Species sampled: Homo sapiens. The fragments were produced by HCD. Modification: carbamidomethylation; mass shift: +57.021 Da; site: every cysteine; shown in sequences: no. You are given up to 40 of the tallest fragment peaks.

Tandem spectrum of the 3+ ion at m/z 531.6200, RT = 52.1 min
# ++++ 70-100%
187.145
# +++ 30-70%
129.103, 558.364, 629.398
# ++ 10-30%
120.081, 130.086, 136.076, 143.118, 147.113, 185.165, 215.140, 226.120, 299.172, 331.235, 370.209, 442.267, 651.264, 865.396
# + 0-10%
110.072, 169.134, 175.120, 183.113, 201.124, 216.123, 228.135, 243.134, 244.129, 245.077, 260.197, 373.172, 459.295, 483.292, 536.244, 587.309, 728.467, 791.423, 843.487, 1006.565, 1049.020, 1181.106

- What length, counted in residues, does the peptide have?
  Residue count: 14.

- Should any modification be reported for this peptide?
  No, none to report.

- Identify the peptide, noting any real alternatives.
  TLDKEYDVAVQAIK
Confidence: 0.90
Lower-ranked matches: -

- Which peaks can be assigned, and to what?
  187.15 a2, 629.40 y6, 558.36 y5, 129.10 y1-18, 370.21 int(AVQA), 147.11 y1, 215.14 b2, 299.17 int(AVQ), 865.40 b7, 331.24 y3, 130.09 y1-17, 442.27 y4-17, 136.08 imm Y, 728.47 y7, 459.30 y4, 373.17 int(DKE), 587.31 b5, 244.13 int(DK), 228.14 int(VQ), 260.20 y2, 1006.57 y9, 843.49 y8

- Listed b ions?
  b2, b5 and b7.

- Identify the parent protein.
  Cohesin subunit SA-2 (STAG2, Q8N3U4), residues 379 to 392.